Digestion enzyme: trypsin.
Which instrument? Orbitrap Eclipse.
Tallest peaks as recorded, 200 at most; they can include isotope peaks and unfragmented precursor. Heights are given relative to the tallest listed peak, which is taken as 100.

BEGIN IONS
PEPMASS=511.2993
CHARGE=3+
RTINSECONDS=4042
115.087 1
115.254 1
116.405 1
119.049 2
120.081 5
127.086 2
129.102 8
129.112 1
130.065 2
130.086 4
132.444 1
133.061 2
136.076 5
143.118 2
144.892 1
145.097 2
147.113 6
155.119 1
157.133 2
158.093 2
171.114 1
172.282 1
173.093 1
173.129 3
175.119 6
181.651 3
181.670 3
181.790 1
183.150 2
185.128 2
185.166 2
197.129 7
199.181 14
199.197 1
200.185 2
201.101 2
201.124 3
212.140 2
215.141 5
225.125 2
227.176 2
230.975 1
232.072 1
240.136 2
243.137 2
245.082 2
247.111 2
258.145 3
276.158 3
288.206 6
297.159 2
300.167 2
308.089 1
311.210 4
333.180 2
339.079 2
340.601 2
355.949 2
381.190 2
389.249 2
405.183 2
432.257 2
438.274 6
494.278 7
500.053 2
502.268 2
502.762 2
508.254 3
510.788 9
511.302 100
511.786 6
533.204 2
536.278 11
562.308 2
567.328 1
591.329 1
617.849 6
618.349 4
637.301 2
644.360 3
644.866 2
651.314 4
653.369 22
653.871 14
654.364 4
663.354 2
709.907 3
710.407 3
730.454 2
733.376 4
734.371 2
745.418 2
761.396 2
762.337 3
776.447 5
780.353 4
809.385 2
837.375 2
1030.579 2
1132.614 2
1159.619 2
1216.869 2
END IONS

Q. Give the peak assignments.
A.
y1 147.113
y2 276.158
y3 333.180
y10 2+ 567.328
y11 2+ 617.849
y12 2+ 653.369
y13 2+ 709.907
b2 227.176
y1-H2O 129.102
y1-NH3 130.086
y2-H2O 258.145
y12-H2O 2+ 644.360
a2 199.181
precursor 3+ 511.302
immonium Y 136.076
a2 isotope 200.185
y11 2+ isotope 618.349
y12-H2O 2+ isotope 644.866
y12 2+ isotope 653.871
y13 2+ isotope 710.407

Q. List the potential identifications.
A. {"LIATYVRPTLAGEK": 0.99}

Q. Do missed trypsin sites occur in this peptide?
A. No site was missed.

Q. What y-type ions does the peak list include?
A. y1, y2, y3, y10, y11, y12 and y13.

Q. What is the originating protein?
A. Probable acyl-CoA dehydrogenase FadE13 (fadE13, O86319), residues 107 to 120.

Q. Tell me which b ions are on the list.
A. b2.